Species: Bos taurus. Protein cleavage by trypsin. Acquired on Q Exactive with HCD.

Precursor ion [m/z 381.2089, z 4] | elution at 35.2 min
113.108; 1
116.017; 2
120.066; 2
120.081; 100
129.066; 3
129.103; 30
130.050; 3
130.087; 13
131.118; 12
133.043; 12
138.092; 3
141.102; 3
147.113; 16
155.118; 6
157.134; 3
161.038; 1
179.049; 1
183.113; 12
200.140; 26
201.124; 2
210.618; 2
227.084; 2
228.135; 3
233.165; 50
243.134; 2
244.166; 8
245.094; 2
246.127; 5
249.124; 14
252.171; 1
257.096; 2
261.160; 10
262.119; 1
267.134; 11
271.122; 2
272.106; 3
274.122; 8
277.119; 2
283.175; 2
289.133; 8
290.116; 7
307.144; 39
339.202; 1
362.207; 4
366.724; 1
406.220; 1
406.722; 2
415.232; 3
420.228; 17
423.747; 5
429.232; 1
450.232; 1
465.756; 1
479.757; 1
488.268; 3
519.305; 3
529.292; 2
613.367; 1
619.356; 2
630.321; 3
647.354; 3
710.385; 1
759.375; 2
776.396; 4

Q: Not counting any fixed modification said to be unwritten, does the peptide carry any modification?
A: Yes, the peptide bears carbamidomethylation on C11.

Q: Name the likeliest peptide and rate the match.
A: NLKKENFEVLC(+57.02)K
P(correct): 99%

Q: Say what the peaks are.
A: 120.08 [imm F], 129.10 [y(1)-H2O], 130.09 [y(1)-NH3], 133.04 [imm C(cam)], 147.11 [y(1)], 200.14 [a(2)], 210.62 [y(3)^2+], 228.14 [b(2)], 246.13 [int(LC(+57.02)-CO)], 249.12 [int(FE-CO)], 262.12 [int(NF)], 274.12 [int(LC(+57.02))], 277.12 [int(FE)], 289.13 [y(2)-H2O], 290.12 [y(2)-NH3], 307.14 [y(2)], 339.20 [b(3)-NH3], 420.23 [y(3)], 429.23 [b(7)-NH3^2+], 613.37 [b(5)], 710.39 [b(6)-NH3]

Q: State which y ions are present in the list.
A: y1, y2 and y3.